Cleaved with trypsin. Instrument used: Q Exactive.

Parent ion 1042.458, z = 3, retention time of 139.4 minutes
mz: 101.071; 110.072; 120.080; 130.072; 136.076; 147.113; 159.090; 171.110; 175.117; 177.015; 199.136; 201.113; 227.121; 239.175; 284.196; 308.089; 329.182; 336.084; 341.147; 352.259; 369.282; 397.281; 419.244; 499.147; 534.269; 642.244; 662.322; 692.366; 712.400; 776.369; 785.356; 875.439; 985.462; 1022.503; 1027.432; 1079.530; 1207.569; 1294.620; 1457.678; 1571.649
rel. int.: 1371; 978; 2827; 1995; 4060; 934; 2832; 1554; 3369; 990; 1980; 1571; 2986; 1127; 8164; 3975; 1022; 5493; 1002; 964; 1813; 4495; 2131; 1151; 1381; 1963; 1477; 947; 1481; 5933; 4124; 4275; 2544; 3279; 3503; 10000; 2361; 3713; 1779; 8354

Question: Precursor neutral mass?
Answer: 3124.352 Da, i.e. (m/z − 1.00728) × 3.

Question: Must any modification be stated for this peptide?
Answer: Yes, this peptide carries methylthio (MMTS) blocking on C1.

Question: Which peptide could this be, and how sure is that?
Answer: {"C[Methylthio]WYTLDKAPENWDYSQGFVNQDMIR": "secure"}

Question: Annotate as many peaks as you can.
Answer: y1 at 175.12, y3 at 419.24, y4 at 534.27, y5 at 662.32, y6 at 776.37, y7 at 875.44, y8 at 1022.50, y9 at 1079.53, y10 at 1207.57, y11 at 1294.62, y12 at 1457.68, b2 at 336.08, b3 at 499.15, b8 at 1027.43, a2 at 308.09, PEN internal at 341.15, Q immonium at 101.07, F immonium at 120.08, Y immonium at 136.08, W immonium at 159.09

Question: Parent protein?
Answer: NADH-cytochrome b5 reductase 3 (A4GALT, A0A8V0YHD4), residues 341 to 365.